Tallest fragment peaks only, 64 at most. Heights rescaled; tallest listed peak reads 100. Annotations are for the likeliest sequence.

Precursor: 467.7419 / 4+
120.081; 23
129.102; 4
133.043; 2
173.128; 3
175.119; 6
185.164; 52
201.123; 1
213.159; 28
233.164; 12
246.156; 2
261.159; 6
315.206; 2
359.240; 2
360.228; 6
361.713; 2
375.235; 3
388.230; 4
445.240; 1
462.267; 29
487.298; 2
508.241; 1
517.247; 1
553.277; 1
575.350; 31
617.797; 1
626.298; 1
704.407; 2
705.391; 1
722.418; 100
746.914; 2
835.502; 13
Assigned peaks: 120.08 = imm F; 175.12 = y_1; 388.23 = y_4; 487.30 = y_5; 246.16 = y_2; 617.80 = b_10(2+); 553.28 = b_9(2+)
Best match: MKDREALFNEFVAAAR
P(correct): 90%
Calculated mass: 1866.9411 Da
Mass error: -1.4 ppm
Intensity explained: 12%
Backbone bonds with an ion: 6 of 15
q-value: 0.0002
Measured neutral mass: 1866.938 Da

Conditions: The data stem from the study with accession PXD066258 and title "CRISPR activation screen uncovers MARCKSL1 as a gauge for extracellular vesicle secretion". Organism(s): Homo sapiens. The enzyme used for digestion was trypsin. Fragmentation technique: HCD.